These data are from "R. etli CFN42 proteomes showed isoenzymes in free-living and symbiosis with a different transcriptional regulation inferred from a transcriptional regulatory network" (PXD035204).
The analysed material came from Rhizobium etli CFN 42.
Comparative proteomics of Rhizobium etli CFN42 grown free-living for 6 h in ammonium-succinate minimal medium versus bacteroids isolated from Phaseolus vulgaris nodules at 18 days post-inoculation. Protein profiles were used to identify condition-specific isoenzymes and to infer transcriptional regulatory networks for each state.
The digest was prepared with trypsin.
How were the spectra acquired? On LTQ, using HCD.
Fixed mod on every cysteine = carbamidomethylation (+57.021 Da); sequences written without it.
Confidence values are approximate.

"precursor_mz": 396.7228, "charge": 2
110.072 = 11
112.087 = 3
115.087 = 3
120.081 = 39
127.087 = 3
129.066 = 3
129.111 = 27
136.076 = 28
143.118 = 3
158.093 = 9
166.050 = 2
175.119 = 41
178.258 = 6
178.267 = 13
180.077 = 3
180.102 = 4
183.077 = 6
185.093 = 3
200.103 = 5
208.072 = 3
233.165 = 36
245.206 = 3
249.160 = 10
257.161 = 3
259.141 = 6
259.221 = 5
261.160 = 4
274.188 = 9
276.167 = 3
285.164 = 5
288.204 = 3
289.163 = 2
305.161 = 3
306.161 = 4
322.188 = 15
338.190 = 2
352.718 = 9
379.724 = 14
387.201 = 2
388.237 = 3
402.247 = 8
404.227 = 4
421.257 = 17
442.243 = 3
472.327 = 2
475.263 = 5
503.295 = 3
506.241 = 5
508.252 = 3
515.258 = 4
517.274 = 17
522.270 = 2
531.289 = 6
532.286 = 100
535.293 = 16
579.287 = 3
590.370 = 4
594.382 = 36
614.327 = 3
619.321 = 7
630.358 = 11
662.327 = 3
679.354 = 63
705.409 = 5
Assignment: IFGAQTR [confident, 99%]
Modifications: none | Calculated monoisotopic mass: 791.4290 Da | Error: +2.6 ppm | Matched intensity: 50% | Bond coverage: 6 of 6 | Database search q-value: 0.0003 | Species: Rhizobium etli | Stretches of unproven order: none
Assignments: 112.087 -> imm. R-NH3, 120.081 -> imm. F, 129.066 -> GA internal, 158.093 -> y1-NH3+, 175.119 -> y1+, 200.103 -> AQ internal, 233.165 -> a2+, 259.141 -> y2-NH3+, 261.160 -> b2+, 276.167 -> y2+, 387.201 -> y3-NH3+, 404.227 -> y3+, 475.263 -> y4+, 515.258 -> y5-NH3+, 517.274 -> b5+, 532.286 -> y5+, 662.327 -> y6-NH3+, 679.354 -> y6+